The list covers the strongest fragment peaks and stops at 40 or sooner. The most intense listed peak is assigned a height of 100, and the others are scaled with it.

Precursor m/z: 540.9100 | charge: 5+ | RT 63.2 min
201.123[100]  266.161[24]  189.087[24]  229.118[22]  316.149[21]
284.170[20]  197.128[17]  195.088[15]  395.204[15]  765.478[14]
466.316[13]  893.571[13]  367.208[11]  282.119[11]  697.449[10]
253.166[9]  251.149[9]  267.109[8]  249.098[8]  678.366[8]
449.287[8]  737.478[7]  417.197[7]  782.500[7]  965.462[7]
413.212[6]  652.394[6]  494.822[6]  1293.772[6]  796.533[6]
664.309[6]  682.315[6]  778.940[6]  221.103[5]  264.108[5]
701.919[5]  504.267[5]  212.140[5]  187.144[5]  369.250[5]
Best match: TVTSLDLPVLRWLKLSAEHGSLHK (uncertain)
Peak labels: 201.123: b2, 266.161: y2-18, 316.149: int. SLD, 284.170: y2, 395.204: y7-18^2, 765.478: int. PVLRWL, 466.316: int. PVLR, 282.119: int. HGS, 678.366: y6, 417.197: int. TSLD, 965.462: y9, 652.394: int. PVLRW, 264.108: int. HGS-18

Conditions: Protease for the digest: trypsin. Ions fragmented via HCD.